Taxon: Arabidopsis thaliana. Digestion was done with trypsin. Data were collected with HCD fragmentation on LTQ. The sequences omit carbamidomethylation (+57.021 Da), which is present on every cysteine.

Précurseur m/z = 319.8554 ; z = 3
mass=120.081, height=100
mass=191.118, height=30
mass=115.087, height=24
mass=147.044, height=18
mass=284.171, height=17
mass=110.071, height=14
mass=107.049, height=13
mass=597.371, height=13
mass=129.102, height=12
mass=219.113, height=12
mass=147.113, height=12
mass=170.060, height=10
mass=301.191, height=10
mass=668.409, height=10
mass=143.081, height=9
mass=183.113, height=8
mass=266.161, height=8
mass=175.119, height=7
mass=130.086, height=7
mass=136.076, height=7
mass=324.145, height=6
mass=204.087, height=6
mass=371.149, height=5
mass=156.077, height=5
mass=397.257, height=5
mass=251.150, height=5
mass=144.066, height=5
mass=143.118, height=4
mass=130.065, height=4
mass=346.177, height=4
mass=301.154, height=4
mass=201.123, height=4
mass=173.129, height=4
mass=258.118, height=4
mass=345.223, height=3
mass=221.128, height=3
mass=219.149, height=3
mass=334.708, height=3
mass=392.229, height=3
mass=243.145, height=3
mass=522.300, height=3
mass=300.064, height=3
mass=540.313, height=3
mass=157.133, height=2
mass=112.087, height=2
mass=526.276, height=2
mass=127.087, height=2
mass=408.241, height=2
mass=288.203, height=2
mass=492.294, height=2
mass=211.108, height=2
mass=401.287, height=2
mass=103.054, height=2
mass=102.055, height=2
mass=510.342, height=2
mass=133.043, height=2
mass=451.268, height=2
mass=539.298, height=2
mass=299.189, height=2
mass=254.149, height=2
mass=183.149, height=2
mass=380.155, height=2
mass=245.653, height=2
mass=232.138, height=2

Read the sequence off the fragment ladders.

Taking the precursor at m/z 319.8554 with its charge of 3+, we get a neutral mass of 956.544 Da.

Series: y; read from: C-terminus; start: water plus a proton (19.018):
y1 147.113: +128.095 = K
y2 284.171: +137.058 = H
y3 397.257: +113.086 = L/I
y4 510.342: +113.085 = L/I
y5 597.371: +87.029 = S
y6 668.409: +71.038 = A
Going from the last y ion to the whole peptide (MH+): 289.14 = unidentified residues

Together the steps give {289.14}ASLLHK, with each open stretch written as its mass. Each L may be isoleucine.

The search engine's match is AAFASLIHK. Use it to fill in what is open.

289.14: AAF, 289.143 by calculation
The peptide's calculated mass is 956.544 Da.

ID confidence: secure, 99%
Assigned peaks: {"147.113": "y1", "284.171": "y2", "397.257": "y3", "510.342": "y4", "597.371": "y5", "299.189": "y5²⁺", "668.409": "y6", "334.708": "y6²⁺", "408.241": "y7²⁺", "143.081": "b2", "129.102": "y1-H2O", "130.086": "y1-NH3", "266.161": "y2-H2O", "115.087": "a2", "173.129": "int SL-CO", "183.113": "int SL-H2O", "191.118": "int AF-CO", "201.123": "int SL", "219.113": "int AF", "251.150": "int IH", "451.268": "int SLIH", "110.071": "imm H", "120.081": "imm F"}